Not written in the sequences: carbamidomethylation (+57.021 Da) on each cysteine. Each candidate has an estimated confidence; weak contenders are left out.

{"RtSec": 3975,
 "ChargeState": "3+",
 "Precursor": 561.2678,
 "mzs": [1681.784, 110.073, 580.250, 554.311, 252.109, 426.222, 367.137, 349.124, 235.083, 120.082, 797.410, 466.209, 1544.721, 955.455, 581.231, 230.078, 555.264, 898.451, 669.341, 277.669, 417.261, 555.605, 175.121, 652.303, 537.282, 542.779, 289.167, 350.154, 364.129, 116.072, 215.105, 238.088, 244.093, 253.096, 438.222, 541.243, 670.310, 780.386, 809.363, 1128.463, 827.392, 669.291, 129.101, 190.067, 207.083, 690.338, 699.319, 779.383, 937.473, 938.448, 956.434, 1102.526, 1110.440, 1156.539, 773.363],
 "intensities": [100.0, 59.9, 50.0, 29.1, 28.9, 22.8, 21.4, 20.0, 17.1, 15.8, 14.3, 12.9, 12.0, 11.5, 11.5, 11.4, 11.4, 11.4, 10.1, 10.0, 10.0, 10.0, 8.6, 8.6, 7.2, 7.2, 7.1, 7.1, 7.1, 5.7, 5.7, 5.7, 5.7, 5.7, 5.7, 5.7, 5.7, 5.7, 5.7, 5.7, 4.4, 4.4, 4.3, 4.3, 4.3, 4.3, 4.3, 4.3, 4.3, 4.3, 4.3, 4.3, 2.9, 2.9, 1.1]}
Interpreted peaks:
417.26,y3 +NRK
554.31,y4 +H
669.34,y5 +D
797.41,y6 +Q
898.45,y7 +T
955.46,y8 +G
1102.53,y9 +F
1544.72,y13
252.11,b2 +HN
367.14,b3 +D
466.21,b4 +V
580.25,b5 +N
1128.46,b10
129.10,y1-H2O
537.28,y4-NH3
779.38,y6-H2O
780.39,y6-NH3
937.47,y8-H2O
938.45,y8-NH3
235.08,b2-NH3
349.12,b3-H2O
1110.44,b10-H2O
555.26,prec-H2O 3+
1681.78,prec
230.08,ND internal
244.09,QD internal
253.10,DH internal
110.07,immonium H
120.08,immonium F
Possible peptides:
1. HNDVNFGTQDHNRK (99%)
Modified residues: none | Molecular formula: C69H104N26O24 | Intensity explained: 74% | Cleavages seen: 11 of 13 | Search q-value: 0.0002

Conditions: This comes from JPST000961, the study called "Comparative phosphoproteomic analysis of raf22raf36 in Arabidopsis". Sample source (organism): Arabidopsis thaliana. Enzyme: trypsin. Source instrument: TripleTOF 5600.